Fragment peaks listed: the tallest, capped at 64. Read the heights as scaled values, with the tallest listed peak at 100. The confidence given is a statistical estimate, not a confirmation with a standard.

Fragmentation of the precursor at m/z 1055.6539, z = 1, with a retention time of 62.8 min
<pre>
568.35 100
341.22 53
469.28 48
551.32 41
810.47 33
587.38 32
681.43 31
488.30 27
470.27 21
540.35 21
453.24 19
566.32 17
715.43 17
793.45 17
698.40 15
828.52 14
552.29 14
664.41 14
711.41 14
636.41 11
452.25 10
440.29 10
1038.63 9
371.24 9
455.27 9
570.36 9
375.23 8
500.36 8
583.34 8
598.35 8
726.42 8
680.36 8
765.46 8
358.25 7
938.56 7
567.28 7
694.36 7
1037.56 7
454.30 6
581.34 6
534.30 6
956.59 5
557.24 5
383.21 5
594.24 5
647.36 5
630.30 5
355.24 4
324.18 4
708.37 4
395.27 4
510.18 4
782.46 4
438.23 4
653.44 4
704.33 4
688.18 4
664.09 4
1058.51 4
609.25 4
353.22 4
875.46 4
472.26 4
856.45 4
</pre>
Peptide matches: {"NLLQVLEKV": "firm, 99%"}
Theoretical neutral mass: 1054.6386 Da
Share of listed intensity explained: 66%
Bonds covered: 7 of 8
Protein's organism: Homo sapiens
Observed mass: 1054.647 Da
Order not shown by the fragments: N1-L2
Identified fragments:
* 375.23 = y3
* 488.30 = y4
* 587.38 = y5
* 715.43 = y6
* 828.52 = y7
* 341.22 = b3
* 469.28 = b4
* 568.35 = b5
* 681.43 = b6
* 810.47 = b7
* 938.56 = b8
* 570.36 = y5-NH3
* 698.40 = y6-NH3
* 452.25 = b4-NH3
* 551.32 = b5-NH3
* 664.41 = b6-NH3
* 793.45 = b7-NH3
* 540.35 = a5
* 653.44 = a6
* 1038.63 = p-NH3
* 355.24 = int. LLQ
* 454.30 = int. LLQV
* 470.27 = int. QVLE

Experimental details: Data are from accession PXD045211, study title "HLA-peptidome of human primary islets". The sample under study is from Homo sapiens. The study asks how interferon-alpha changes the HLA class I peptide repertoire presented by pancreatic beta cells, relevant to type 1 diabetes. This dataset holds the validation arm: HLA-I-bound peptides eluted from untreated primary human islet preparations from two non-diabetic donors, each injected twice. The samples were not digested with a protease. The instrument used was timsTOF SCP.